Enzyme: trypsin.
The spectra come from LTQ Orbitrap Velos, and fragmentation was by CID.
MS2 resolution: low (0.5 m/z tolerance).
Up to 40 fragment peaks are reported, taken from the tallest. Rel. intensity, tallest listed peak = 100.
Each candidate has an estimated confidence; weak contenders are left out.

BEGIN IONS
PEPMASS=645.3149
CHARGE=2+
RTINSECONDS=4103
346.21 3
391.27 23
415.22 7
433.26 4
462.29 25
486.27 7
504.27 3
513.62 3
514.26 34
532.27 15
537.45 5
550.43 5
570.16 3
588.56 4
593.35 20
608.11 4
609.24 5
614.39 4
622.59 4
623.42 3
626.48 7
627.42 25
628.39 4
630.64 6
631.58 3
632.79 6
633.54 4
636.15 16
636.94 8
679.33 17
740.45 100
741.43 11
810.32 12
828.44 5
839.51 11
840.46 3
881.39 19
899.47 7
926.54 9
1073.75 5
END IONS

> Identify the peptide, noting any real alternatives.
ESFSVFMAPFK, probability 0.99

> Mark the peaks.
391.27 [y3], 462.29 [y4], 593.35 [y5], 740.45 [y6], 839.51 [y7], 926.54 [y8], 1073.75 [y9], 537.45 [y9++], 550.43 [b5], 828.44 [b7], 899.47 [b8], 346.21 [b3-H2O], 433.26 [b4-H2O], 532.27 [b5-H2O], 679.33 [b6-H2O], 810.32 [b7-H2O], 881.39 [b8-H2O], 636.15 [precursor-H2O++], 741.43 [y6 13C], 840.46 [y7 13C]

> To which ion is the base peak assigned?
The peak at m/z 740.45 is assigned to y6, which represents the last 6 residues (FMAPFK), charge 1+.

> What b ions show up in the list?
b5, b7 and b8.